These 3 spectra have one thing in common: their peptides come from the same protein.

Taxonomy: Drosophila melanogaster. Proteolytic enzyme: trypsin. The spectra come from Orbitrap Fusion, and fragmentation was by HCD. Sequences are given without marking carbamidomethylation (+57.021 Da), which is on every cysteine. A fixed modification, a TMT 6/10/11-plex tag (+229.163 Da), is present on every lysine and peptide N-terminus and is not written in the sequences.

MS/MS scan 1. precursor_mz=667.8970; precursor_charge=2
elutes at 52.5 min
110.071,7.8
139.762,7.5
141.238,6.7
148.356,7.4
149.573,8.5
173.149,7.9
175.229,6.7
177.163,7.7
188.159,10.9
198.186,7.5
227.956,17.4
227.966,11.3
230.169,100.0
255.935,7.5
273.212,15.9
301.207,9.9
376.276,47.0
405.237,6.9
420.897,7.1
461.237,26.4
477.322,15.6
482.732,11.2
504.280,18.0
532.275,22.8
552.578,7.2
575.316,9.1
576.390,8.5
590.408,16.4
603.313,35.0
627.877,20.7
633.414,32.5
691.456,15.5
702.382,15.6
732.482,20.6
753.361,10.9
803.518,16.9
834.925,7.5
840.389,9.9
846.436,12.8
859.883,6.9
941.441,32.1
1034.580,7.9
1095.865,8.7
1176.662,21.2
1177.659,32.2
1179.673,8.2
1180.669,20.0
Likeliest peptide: ACAAVGSLK
ID confidence: high
Alternative assignments: none
Annotation:
mz,ion
230.169,tag ion
273.212,a1
301.207,b1
376.276,y1
461.237,b2
504.280,a3
532.275,b3
575.316,a4
576.390,y3
603.313,b4
633.414,y4
702.382,b5
732.482,y5
803.518,y6
846.436,b7
1034.580,y8

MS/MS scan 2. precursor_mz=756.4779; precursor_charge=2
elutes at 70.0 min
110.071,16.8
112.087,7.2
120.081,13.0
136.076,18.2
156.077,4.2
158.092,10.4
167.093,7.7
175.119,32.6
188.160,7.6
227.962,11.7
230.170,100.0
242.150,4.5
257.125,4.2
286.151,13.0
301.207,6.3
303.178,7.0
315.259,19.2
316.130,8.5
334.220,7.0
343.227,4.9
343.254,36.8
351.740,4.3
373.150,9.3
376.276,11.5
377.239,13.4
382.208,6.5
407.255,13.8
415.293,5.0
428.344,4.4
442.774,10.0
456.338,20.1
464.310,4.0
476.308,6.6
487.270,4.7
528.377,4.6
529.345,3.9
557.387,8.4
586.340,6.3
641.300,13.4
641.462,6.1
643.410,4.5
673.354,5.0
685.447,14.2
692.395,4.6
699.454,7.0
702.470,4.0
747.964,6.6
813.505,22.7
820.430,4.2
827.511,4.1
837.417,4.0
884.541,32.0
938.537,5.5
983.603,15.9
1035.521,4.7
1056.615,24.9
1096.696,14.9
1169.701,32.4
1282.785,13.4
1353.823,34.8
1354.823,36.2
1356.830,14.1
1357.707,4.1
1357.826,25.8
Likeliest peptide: LLTQQAVLLQR
ID confidence: high
Alternative assignments: none
Annotation:
mz,ion
112.087,immonium R-NH3
158.092,y1-NH3
175.119,y1
230.170,tag ion
242.150,LQ internal
257.125,QQ internal
286.151,y2-NH3
303.178,y2
315.259,a1
343.254,b1
428.344,a2
456.338,b2
529.345,y4
557.387,b3
685.447,b4
699.454,y6
747.964,prec-NH3++
813.505,b5
827.511,y7
884.541,b6
938.537,y8-NH3
983.603,b7
1056.615,y9
1096.696,b8
1169.701,y10

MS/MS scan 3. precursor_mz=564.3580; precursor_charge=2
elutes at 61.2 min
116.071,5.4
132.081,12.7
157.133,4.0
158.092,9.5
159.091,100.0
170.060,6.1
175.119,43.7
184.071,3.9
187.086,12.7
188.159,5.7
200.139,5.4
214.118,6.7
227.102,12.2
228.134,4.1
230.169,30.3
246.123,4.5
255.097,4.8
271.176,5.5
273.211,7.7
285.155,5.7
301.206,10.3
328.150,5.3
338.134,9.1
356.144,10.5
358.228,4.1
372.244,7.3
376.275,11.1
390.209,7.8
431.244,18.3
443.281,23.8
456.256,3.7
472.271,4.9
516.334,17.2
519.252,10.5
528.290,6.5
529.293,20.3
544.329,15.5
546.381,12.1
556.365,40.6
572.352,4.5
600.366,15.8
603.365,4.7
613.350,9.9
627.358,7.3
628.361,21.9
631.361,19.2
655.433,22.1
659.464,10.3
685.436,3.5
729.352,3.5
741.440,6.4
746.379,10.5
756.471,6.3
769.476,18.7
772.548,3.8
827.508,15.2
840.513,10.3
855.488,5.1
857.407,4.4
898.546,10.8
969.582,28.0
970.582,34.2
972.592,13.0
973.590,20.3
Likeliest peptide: AAAIVNAIR
ID confidence: high
Alternative assignments: none
Annotation:
mz,ion
158.092,y1-NH3
175.119,y1
230.169,tag ion
271.176,y2-NH3
273.211,a1
285.155,VNA internal
301.206,b1
372.244,b2
443.281,b3
456.256,y4-NH3
556.365,b4
572.352,y5
655.433,b5
685.436,y6
756.471,y7
769.476,b6
827.508,y8
840.513,b7

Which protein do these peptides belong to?
Protein clueless (clu, A1ZAB5).

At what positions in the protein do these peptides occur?
AAAIVNAIR (775-783), ACAAVGSLK (804-812), LLTQQAVLLQR (1321-1331).

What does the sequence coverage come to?
Sequence coverage: 29/1448 residues, 2%.